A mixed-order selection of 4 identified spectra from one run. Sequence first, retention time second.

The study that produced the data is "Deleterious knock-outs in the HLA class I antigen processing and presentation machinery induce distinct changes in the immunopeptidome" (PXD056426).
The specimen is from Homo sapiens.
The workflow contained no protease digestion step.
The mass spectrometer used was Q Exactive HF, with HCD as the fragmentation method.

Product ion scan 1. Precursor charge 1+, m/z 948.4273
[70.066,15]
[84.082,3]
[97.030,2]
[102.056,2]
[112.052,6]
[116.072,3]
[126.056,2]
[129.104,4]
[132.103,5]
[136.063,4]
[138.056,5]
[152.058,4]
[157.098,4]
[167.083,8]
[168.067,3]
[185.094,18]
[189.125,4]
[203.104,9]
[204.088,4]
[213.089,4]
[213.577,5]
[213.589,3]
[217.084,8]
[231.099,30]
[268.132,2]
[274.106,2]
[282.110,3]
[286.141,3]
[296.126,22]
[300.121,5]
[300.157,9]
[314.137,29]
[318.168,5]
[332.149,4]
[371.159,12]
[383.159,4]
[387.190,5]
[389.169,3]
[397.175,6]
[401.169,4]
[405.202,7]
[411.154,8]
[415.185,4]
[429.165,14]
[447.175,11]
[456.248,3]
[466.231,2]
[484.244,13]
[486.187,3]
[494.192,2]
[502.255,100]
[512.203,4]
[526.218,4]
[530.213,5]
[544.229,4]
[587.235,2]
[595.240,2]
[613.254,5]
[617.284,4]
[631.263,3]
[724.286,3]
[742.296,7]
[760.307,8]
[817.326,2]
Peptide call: TETDPSEGL
Conf.: 0.99
Peak identities: 502.255 [y5], 231.099 [b2], 314.137 [internal TDP], 296.126 [internal TDP-H2O], 185.094 [internal PS], 70.066 [imm P], 429.165 [b4-H2O], 484.244 [y5-H2O], 371.159 [internal PSEG], 447.175 [b4], 203.104 [a2], 300.157 [y3-H2O], 167.083 [internal PS-H2O], 760.307 [b7], 217.084 [internal TD], 742.296 [b7-H2O], 405.202 [y4], 613.254 [b6-H2O], 300.121 [internal DPS], 318.168 [y3], 132.103 [y1], 387.190 [y4-H2O], 617.284 [y6], 332.149 [b3], 213.089 [internal DP], 544.229 [b5], 157.098 [internal PS-CO], 189.125 [y2], 526.218 [b5-H2O], 401.169 [internal TDPS], 631.263 [b6], 282.110 [internal DPS-H2O], 817.326 [b8], 274.106 [internal SEG], 102.056 [imm E]
Eluted at 47.3 min

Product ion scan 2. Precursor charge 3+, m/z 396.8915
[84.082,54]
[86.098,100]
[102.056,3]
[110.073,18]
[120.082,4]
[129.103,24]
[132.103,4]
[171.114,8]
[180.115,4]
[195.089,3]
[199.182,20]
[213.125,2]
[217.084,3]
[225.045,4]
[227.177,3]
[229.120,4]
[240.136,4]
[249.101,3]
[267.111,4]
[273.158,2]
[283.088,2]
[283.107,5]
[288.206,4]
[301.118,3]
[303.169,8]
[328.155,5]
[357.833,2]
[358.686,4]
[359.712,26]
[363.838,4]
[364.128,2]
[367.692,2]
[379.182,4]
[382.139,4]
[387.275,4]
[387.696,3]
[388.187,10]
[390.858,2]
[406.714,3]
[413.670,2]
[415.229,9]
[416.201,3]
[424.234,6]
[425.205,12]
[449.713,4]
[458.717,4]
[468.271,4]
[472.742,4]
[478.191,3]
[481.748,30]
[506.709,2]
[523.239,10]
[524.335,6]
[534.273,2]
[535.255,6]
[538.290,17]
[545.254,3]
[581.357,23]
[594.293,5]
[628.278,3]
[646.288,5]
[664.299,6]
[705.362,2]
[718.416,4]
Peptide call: LLDEHGHVRI
Conf.: 0.99
Peak identities: 86.098 [imm L/I], 481.748 [y8++], 359.712 [y6++], 581.357 [y5], 199.182 [a2], 110.073 [imm H], 538.290 [y9++], 415.229 [y7-H2O++], 424.234 [y7++], 524.335 [y4], 472.742 [y8-H2O++], 718.416 [y6], 132.103 [y1], 288.206 [y2], 229.120 [internal LD], 267.111 [internal EH], 387.275 [y3], 382.139 [internal DEH], 102.056 [imm E], 249.101 [internal EH-H2O], 227.177 [b2], 195.089 [internal HG], 364.128 [internal DEH-H2O]
Eluted at 46.3 min

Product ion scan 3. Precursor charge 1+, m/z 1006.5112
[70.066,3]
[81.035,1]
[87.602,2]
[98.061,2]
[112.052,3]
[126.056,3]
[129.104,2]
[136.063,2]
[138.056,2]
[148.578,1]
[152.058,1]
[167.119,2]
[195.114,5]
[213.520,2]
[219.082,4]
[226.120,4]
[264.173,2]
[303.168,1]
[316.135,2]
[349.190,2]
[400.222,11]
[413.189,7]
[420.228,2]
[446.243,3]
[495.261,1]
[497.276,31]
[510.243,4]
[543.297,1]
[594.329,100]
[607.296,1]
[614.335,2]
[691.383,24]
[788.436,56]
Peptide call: AM[Oxidation]PPPPPQGV
Conf.: 0.99
Peak identities: 594.329 [y6], 788.436 [y8], 497.276 [y5], 691.383 [y7], 400.222 [y4], 413.189 [b4], 195.114 [internal PP], 226.120 [internal PQ], 219.082 [b2], 510.243 [b5], 70.066 [imm P], 446.243 [b5-CH4SO], 349.190 [b4-CH4SO], 614.335 [internal PPPPPQ], 420.228 [internal PPPQ], 167.119 [internal PP-CO], 316.135 [b3], 607.296 [b6], 543.297 [b6-CH4SO], 303.168 [y3]
Eluted at 52.1 min

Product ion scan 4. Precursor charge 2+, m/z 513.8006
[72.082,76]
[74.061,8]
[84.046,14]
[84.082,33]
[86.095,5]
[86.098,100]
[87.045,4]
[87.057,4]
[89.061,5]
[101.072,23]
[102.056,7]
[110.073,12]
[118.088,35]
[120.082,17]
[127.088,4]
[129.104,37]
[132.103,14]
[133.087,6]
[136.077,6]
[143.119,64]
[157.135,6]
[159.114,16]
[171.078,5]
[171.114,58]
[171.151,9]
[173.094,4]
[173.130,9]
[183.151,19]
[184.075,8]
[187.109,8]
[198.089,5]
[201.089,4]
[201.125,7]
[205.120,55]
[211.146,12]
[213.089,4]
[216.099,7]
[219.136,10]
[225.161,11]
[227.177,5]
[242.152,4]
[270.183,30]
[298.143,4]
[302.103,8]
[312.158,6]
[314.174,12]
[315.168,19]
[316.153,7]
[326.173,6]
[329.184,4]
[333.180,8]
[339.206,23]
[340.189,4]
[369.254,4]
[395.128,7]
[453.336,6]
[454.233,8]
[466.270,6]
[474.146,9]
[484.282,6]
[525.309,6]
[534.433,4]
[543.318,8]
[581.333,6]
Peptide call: AVVVDPIQSV
Conf.: 0.99
Peak identities: 86.098 [imm L/I], 72.082 [imm V], 143.119 [a2], 171.114 [b2], 205.120 [y2], 118.088 [y1], 270.183 [b3], 101.072 [imm Q], 339.206 [internal PIQ], 183.151 [internal PI-CO], 315.168 [y3-H2O], 84.046 [imm Q-NH3], 211.146 [internal PI], 314.174 [internal VVD], 187.109 [y2-H2O], 333.180 [y3], 543.318 [y5], 454.233 [internal DPIQ], 316.153 [y3-NH3], 216.099 [internal QS], 484.282 [b5], 326.173 [internal DPI], 466.270 [b5-H2O], 312.158 [internal VDP], 581.333 [b6], 525.309 [y5-H2O], 198.089 [internal QS-H2O], 213.089 [internal DP], 242.152 [internal IQ], 369.254 [b4], 329.184 [internal IQS]
Eluted at 90.4 min